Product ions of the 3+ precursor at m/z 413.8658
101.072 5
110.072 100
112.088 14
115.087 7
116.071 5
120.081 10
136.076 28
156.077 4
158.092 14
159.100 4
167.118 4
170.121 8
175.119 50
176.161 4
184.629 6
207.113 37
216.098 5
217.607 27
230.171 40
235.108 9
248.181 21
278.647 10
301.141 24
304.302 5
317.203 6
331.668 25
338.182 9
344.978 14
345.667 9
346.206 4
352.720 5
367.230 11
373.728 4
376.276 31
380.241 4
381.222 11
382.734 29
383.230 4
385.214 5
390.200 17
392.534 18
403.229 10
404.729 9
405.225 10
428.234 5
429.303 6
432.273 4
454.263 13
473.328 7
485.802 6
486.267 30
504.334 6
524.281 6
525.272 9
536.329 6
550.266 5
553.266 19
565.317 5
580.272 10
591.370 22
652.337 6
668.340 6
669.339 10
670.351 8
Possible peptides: {"[+229.1629]-C[+57.0215]YHM[+15.9949]IDR": 0.98}
Mods: a TMT 6/10/11-plex tag on the N-terminus, carbamidomethylation on C1 and oxidation on M4 | Molecular formula: C49[13C]4H83N14[15N]O15S2 | Calculated mass: 1238.5739 Da | Protein: Caytaxin (Atcay, Q1M168) | Residues: 253-259 | Protein's organism: Rattus norvegicus | Precursor neutral mass: 1238.576 Da
Fragment ions:
175.119	y1
403.229	y3
550.266	y4
390.200	b1
553.266	b2
345.667	b3 2+
158.092	y1-NH3
385.214	y3-H2O
486.267	y4-CH4SO
525.272	a2
392.534	p-CH4SO 3+
110.072	immonium H
112.088	immonium R-NH3
136.076	immonium Y
230.171	cleaved tag

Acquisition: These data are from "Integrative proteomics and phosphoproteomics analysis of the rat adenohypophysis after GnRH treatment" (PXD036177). In terms of species, the sample is from Rattus norvegicus. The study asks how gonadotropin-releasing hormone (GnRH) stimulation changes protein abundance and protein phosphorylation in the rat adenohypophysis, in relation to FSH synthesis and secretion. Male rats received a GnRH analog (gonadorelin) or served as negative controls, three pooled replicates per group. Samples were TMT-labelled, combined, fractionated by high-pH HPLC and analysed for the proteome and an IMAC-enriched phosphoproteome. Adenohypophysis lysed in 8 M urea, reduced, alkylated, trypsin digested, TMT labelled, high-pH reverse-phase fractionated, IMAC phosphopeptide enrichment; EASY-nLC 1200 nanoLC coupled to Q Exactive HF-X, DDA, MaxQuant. Sample conditions: material: adenohypophysis; multiplexed conditions: negative control and GnRH (gonadorelin) treated. Enzymatic digestion was performed using trypsin. These are HCD spectra.